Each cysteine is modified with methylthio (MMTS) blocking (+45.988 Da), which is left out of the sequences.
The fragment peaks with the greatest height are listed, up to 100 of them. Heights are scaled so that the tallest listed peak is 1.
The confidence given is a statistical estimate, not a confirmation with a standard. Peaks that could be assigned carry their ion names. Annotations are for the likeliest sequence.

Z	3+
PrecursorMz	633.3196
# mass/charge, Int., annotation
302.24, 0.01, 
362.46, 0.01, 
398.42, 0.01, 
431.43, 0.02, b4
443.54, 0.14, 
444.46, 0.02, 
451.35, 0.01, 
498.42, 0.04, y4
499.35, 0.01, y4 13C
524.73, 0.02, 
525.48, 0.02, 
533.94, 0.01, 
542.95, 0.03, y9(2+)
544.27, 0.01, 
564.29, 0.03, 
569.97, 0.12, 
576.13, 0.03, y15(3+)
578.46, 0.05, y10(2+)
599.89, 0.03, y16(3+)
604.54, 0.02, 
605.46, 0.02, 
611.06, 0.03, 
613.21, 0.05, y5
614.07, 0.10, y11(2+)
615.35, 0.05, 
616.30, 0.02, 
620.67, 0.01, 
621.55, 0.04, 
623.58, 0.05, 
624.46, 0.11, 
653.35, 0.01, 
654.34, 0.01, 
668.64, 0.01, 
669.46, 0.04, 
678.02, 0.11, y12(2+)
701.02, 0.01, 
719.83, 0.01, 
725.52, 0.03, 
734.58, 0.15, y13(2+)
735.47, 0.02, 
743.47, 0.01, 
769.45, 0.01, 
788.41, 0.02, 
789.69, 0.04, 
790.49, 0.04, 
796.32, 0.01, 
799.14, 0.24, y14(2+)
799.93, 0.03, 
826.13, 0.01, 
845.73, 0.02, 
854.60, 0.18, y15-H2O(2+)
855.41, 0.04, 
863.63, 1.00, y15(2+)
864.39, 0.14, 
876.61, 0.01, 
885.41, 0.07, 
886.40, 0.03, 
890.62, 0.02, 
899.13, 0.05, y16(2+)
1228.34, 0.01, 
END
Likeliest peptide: TAEELQAAEDKVN[Deamidated]HLTK, probability 95%
PTMs: deamidation on N13 | Molecular formula: C80H132N22O31 | Intensity explained: 59% | Bond coverage: 10 of 16 | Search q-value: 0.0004 | Protein match: Myosin heavy chain, muscle (BEMITA_LOCUS1370, A0A9P0A0Z4) | Organism: Bemisia tabaci | Stretches of unproven order: E9-V12, H14-K17

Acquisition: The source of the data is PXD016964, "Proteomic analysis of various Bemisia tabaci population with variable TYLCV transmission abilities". Sample origin: Bemisia tabaci. Sample details: material: whole adult insects; medium: cotton seedlings. Proteins were subjected to digestion with trypsin. Source instrument: LTQ Orbitrap Velos. Low-resolution MS/MS; allow 0.5 m/z on fragment masses.